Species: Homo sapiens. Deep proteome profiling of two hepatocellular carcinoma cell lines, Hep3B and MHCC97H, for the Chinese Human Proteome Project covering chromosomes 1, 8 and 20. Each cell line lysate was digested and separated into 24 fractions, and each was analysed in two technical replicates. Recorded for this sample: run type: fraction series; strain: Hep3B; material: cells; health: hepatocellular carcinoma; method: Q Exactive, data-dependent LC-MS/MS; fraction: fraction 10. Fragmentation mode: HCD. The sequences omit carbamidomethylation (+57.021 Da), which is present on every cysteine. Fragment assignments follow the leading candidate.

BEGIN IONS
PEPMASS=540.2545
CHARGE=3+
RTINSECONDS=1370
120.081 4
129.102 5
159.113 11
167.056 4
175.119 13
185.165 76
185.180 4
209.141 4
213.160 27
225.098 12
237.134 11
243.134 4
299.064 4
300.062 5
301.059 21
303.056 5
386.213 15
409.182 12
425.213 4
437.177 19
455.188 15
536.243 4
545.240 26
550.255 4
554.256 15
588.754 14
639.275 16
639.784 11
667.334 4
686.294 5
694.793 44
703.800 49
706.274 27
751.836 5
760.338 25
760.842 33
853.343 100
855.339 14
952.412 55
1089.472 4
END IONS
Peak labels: imm. F at 120.081, y1+ at 175.119, a2+ at 185.165, HV-CO internal at 209.141, b2+ at 213.160, SH internal at 225.098, HV internal at 237.134, LE internal at 243.134, y3+ at 386.213, TSHV internal at 425.213, ETSH internal at 455.188, y8++ at 545.240, y9++ at 588.754, y10++ at 639.275, b6+ at 667.334, y11-H2O++ at 694.793, y11++ at 703.800, y5+ at 706.274, y12-NH3++ at 751.836, y12++ at 760.338, y12++ isotope at 760.842, y6+ at 853.343, y7+ at 952.412, y8+ at 1089.472
Call: VLETSHVFCCPNR (confidence 0.99)
Modified residues: only the fixed ones
Elemental formula: C68H107N21O21S2
Error: +1.5 ppm
Bond coverage: 10 of 12
From protein: Elongator complex protein 2 (ELP2, Q6IA86)
Location: 5-17
Organism: Homo sapiens
Precursor neutral mass: 1617.742 Da
Order not fixed by the main ion series: P11-N12